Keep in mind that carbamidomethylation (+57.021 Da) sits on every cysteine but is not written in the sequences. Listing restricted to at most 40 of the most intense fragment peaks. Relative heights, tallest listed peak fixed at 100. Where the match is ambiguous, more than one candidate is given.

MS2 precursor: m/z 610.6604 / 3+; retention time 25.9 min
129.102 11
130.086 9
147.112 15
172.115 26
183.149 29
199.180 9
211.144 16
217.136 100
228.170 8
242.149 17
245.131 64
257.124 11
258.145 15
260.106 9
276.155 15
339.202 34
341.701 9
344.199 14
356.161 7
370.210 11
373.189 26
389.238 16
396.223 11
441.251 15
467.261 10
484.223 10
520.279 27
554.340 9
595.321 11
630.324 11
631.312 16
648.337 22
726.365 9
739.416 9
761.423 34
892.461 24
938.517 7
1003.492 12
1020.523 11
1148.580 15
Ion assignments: 147.112 = y1 +K; 276.155 = y2 +E; 389.238 = y3 +L; 520.279 = y4 +M; 648.337 = y5 +Q; 761.423 = y6 +L; 892.461 = y7 +M; 1020.523 = y8 +Q; 1148.580 = y10 +GA; 245.131 = b2 +MI; 344.199 = b3 +V; 441.251 = b4 +P; 554.340 = b5 +L; 739.416 = b7 +QG; 938.517 = b9 +AQ; 129.102 = y1-18; 130.086 = y1-17; 258.145 = y2-18; 630.324 = y5-18; 631.312 = y5-17; 1003.492 = y8-17; 217.136 = a2; 183.149 = int. PL-28; 211.144 = int. PL; 242.149 = int. LQ; 257.124 = int. QGA; 260.106 = int. QM; 339.202 = int. PLQ; 370.210 = int. LQGA; 373.189 = int. QML; 396.223 = int. PLQG; 467.261 = int. PLQGA; 595.321 = int. PLQGAQ
Putative peptide: MIVPLQGAQMLQMLEK 99%
Mods: none; Formula: C80H140N20O22S3; Monoisotopic mass: 1828.9613 Da; Precursor mass error: -1.1 ppm; Explained intensity: 90%; Bonds covered: 14 of 15; Protein: Glycine N-acyltransferase (Glyat, Q91XE0); Measured neutral mass: 1828.959 Da; Residues the ladder does not order: M1-I2

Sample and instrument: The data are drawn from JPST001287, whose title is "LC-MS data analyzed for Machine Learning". The sample was prepared from Mus musculus. Conditions of this sample: strain: C57BL/6; material: liver; health: healthy adult male; extract: tryptic and Lys-C peptides. The proteins had been digested by trypsin. Mass spectrometer: Q Exactive.